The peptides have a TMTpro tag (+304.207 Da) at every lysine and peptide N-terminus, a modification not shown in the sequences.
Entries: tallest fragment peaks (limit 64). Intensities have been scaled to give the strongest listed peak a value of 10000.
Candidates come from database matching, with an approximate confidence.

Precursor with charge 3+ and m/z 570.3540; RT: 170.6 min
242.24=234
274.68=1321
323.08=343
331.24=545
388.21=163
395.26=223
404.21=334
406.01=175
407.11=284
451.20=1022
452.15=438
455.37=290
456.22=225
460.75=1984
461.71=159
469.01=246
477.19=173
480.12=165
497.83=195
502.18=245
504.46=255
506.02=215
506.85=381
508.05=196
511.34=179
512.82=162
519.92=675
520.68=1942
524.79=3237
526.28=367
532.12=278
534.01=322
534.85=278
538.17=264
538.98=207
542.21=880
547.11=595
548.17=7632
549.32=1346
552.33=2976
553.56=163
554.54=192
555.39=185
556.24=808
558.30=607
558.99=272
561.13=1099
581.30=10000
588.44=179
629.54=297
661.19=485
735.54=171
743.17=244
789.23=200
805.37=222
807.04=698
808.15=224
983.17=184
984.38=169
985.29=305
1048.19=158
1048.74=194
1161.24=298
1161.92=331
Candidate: ELPYLQLPK
ID confidence: almost certain
Also possible: none in contention
Modifications: only the fixed ones | Formula: C69[13C]14H135N13[15N]4O20 | Explained intensity: 58% | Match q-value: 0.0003 | Order not fixed by the main ion series: E1-L2, P3-Y4
Assigned peaks: 274.68 y2^2, 331.24 y3^2, 404.21 b4^2, 451.20 y1, 460.75 b5^2, 524.79 b6^2, 547.11 b2, 548.17 y2, 549.32 y2 isotope, 581.30 b7^2, 661.19 y3

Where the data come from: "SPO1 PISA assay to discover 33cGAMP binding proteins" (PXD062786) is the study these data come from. Derived from Bacillus phage SPO1. The sample: material: phage-infected cell lysate; extract: soluble protein after heat treatment (PISA); multiplexed conditions: buffer control, 3′3′-cGAMP 200 µM, 3′3′-cGG 200 µM; heat gradient 48–58 °C. Enzymatic digestion was performed using trypsin. Setup: Orbitrap Eclipse, CID. MS2 resolution: low (0.5 m/z tolerance).